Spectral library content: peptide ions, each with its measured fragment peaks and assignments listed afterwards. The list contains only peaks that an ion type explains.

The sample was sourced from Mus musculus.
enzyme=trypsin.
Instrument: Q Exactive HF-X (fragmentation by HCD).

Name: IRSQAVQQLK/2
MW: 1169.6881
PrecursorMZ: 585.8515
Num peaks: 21
84.04 99 immonium Q-NH3
84.08 613 immonium K-NH3
86.10 281 immonium L/I
101.07 237 immonium Q
129.10 999 y1-H2O
130.09 252 y1-NH3
147.11 541 y1
253.17 90 b2-NH3
260.20 231 y2
328.20 94 b6++
388.26 76 y3
392.23 151 b7++
456.26 129 b8++
556.32 126 b5
577.34 161 p-NH3++
627.39 91 a6
655.39 356 b6
783.44 343 b7
911.50 356 b8
996.59 75 a9
1024.58 115 b9
Confidence: 0.99

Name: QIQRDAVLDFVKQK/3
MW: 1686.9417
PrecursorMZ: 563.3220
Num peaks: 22
120.08 476 immonium F
129.10 999 y1-H2O
130.09 377 y1-NH3
147.11 593 y1
214.15 239 a2
258.14 203 y2-NH3
312.17 211 b5-H2O++
312.66 192 b5-NH3++
347.69 247 b6-H2O++
356.69 191 b6++
403.27 348 y3
502.34 197 y4
511.28 254 b9-H2O++
557.32 526 p-H2O+++
649.41 291 y5
695.35 481 b6-NH3
712.37 491 b6
723.91 239 y12++
764.43 741 y6
794.41 593 b7-NH3
811.44 539 b7
877.51 501 y7
Confidence: 0.99